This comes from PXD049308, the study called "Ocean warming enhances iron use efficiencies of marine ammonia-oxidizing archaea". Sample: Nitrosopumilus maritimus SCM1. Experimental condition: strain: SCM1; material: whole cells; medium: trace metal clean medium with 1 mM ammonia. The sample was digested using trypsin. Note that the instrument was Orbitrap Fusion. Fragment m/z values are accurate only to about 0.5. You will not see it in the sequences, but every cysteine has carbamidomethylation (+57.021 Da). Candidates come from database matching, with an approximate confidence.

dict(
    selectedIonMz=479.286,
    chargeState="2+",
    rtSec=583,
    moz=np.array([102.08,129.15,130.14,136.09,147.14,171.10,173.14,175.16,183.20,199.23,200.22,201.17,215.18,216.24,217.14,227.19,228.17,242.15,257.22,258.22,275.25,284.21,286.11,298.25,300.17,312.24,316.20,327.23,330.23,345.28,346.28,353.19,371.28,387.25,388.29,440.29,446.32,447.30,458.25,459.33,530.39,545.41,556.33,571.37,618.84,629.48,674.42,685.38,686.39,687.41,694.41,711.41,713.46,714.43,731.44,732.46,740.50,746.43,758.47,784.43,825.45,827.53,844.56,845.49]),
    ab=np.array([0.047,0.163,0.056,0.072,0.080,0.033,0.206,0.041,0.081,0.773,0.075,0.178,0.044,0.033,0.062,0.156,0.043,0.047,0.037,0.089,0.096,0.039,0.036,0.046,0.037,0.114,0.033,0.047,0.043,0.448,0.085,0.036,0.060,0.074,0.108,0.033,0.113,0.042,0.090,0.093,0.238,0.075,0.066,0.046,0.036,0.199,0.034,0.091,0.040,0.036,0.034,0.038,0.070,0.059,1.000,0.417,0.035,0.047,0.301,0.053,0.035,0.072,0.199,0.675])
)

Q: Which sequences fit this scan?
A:
1) IIGEVTPTK [very high, 99%]

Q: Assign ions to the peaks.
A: [(147.14, "y1"), (345.28, "y3"), (446.32, "y4"), (545.41, "y5"), (674.42, "y6"), (731.44, "y7"), (844.56, "y8"), (227.19, "b2"), (284.21, "b3"), (129.15, "y1-H2O"), (327.23, "y3-H2O"), (713.46, "y7-H2O"), (827.53, "y8-NH3"), (199.23, "a2"), (447.30, "y4 M+1"), (732.46, "y7 M+1")]

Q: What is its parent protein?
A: GMP synthase [glutamine-hydrolyzing] (guaA, A9A5Z1), residues 394 to 402.

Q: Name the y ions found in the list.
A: y1, y3, y4, y5, y6, y7 and y8.